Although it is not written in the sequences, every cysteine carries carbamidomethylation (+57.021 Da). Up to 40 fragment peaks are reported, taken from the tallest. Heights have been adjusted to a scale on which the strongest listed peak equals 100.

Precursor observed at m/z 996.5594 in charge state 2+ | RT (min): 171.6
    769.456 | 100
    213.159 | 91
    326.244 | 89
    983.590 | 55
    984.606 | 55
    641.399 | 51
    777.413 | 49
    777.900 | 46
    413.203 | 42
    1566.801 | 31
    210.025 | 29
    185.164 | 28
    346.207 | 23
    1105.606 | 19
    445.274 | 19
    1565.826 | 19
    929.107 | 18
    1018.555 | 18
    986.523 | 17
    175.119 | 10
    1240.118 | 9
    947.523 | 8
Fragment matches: 346.207 = y4, 445.274 = y5 +V, 641.399 = y7 +PV, 769.456 = y9 +GA, 213.159 = b2 +VL, 326.244 = b3 +L, 185.164 = a2
ID: VLLVANGDDVNIGAPVVAGAK
Probability: 0.90
Modifications: none
Calculated monoisotopic mass: 1991.1051 Da
Cleavages seen: 6 of 20
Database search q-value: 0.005
From protein: Large ribosomal subunit protein bL21 (rplU, A0A177S9J9)
Location: 39-59
Organism: Pseudomonas putida
Residues whose order the peaks leave open: V1-L2, V4-I12, G13-A14, P15-V16, A18-K21

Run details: Species sampled: Pseudomonas putida KT2440. Recorded for this sample: strain: PaW85 (KT2440 isogenic); material: whole cells; genotype: wild type; medium: M9 glucose + casamino acids; time: mid-log phase. enzyme=trypsin. Recorded on LTQ Orbitrap XL.